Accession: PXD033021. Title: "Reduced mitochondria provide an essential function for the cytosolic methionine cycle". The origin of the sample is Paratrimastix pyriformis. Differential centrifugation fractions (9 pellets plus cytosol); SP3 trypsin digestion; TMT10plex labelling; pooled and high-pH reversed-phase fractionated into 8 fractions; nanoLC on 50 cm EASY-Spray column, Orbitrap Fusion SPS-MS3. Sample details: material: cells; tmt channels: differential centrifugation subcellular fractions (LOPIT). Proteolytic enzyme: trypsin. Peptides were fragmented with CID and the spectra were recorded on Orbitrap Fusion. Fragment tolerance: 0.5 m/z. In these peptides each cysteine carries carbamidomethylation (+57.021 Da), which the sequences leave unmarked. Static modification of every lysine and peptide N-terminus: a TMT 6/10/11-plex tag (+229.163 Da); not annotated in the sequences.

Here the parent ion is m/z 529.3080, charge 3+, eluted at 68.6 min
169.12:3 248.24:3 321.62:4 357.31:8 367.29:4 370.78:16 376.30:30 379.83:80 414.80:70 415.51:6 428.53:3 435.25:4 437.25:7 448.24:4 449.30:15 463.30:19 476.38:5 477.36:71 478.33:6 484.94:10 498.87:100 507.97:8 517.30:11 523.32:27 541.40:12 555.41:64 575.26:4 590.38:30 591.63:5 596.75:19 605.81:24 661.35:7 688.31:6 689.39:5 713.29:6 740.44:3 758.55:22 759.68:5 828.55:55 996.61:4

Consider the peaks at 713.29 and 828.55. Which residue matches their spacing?
Between the peaks lies a gap of 115.26, matching aspartate (D), for which the residue mass is 115.03.

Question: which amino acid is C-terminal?
Lysine, i.e. K.

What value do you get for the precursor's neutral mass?
From (m/z − 1.00728) × 3 we get 1584.902 Da.

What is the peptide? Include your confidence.
HQFADPALTK (99%)

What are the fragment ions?
248.24 -> b2²⁺, 321.62 -> b3²⁺, 357.31 -> b4²⁺, 367.29 -> b1, 370.78 -> y5-H2O²⁺, 376.30 -> y1, 379.83 -> y5²⁺, 414.80 -> b5²⁺, 437.25 -> y6²⁺, 463.30 -> b6²⁺, 477.36 -> y2, 498.87 -> b7²⁺, 523.32 -> precursor-H2O³⁺, 555.41 -> b8²⁺, 590.38 -> y3, 596.75 -> b9-H2O²⁺, 605.81 -> b9²⁺, 661.35 -> y4, 713.29 -> b4, 758.55 -> y5, 759.68 -> y5+i, 828.55 -> b5, 996.61 -> b7